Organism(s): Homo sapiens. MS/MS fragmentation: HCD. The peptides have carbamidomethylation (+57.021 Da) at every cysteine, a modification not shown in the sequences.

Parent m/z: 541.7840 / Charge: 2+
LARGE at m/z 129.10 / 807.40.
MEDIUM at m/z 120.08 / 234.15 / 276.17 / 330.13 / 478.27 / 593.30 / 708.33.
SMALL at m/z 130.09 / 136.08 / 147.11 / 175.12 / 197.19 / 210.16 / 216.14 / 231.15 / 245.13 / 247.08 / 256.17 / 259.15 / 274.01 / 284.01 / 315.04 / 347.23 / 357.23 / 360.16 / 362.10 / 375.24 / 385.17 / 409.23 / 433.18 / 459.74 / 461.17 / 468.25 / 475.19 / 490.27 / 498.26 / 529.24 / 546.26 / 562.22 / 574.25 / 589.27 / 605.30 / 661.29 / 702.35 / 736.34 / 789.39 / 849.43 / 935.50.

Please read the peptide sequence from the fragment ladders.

A precursor at m/z 541.7840 with charge 2+ means a neutral mass of 1081.553 Da.

With water plus a proton (19.018) as the starting point, the y ladder from the C-terminus reads:
y1 147.11: +128.09 = K
y2 234.15: +87.04 = S
y3 347.23: +113.08 = L/I
y4 478.27: +131.04 = M
y5 593.30: +115.03 = D
y6 708.33: +115.03 = D
y7 807.40: +99.07 = V
Going from the last y ion to the whole peptide (MH+): 275.16 = a gap that fits F + K (order open)

b series from the N-terminal end, starting value H+ (1.007):
b2 276.17: +275.16 = a gap that fits F + K (order open)
b3 375.24: +99.07 = V
b4 490.27: +115.03 = D
b5 605.30: +115.03 = D
b6 736.34: +131.04 = M
b7 849.43: +113.09 = L/I
Last b ion to MH+ minus water: 215.12 = a gap that fits K + S (order open)

Partial sequence: {275.16}VDDMLSK. Read L as L or I.

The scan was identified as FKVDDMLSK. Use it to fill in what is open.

The gap of 275.16 is FK, calculated 275.163.
Whole peptide: calculated 1081.548 Da, measured 1081.553.

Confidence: 99%
Identified fragments:
147.11	y1
234.15	y2
347.23	y3
478.27	y4
593.30	y5
708.33	y6
807.40	y7
468.25	y8++
276.17	b2
375.24	b3
490.27	b4
605.30	b5
736.34	b6
849.43	b7
129.10	y1-H2O
130.09	y1-NH3
216.14	y2-H2O
789.39	y7-H2O
459.74	y8-NH3++
259.15	b2-NH3
357.23	b3-H2O
360.16	b6-NH3++
245.13	internal ML
247.08	internal DM
330.13	internal VDD
362.10	internal DDM
461.17	internal VDDM
475.19	internal DDML
120.08	immonium F